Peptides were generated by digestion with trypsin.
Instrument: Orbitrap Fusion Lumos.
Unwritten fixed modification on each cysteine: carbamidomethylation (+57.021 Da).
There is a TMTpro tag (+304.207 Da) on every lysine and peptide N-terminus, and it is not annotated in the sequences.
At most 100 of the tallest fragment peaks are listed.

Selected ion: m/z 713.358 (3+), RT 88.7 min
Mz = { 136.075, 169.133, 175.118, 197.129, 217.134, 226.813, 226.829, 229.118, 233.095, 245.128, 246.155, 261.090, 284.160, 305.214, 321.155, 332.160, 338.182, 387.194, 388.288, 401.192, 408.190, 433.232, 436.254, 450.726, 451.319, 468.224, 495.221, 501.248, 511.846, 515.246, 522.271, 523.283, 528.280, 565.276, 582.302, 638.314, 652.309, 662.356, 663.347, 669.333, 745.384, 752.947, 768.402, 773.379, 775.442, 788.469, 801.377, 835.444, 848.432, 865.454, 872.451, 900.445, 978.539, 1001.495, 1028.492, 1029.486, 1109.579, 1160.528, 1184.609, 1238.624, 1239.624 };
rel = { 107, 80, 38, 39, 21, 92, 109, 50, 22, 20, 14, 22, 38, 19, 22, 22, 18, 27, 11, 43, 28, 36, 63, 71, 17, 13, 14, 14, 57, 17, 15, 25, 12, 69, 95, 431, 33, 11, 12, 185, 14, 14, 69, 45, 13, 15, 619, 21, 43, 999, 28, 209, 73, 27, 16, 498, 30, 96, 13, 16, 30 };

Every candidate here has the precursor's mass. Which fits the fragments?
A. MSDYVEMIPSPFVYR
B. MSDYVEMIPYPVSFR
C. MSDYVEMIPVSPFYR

C, peptide MSDYVEMIPVSPFYR.

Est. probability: 99%
Peaks accounted for: {"immonium Y": 136.075, "int. PV-CO": 169.133, "y1": 175.118, "int. PV": 197.129, "int. PF-CO": 217.134, "int. VE": 229.118, "int. EM-CO": 233.095, "int. PF": 245.128, "int. EM": 261.090, "int. PVS": 284.160, "tag ion": 305.214, "y2-NH3": 321.155, "int. SPF": 332.160, "y2": 338.182, "int. PFY": 408.190, "y7++": 433.232, "b1": 436.254, "y3-NH3": 468.224, "int. SPFY": 495.221, "b2": 523.283, "int. PVSPF": 528.280, "y4-NH3": 565.276, "y4": 582.302, "b3": 638.314, "y5-NH3": 652.309, "y5": 669.333, "y6": 768.402, "a4": 773.379, "b4": 801.377, "y7-NH3": 848.432, "y7": 865.454, "a5": 872.451, "b5": 900.445, "y8": 978.539, "a6": 1001.495, "b6": 1029.486, "y9": 1109.579, "b7": 1160.528, "y10": 1238.624}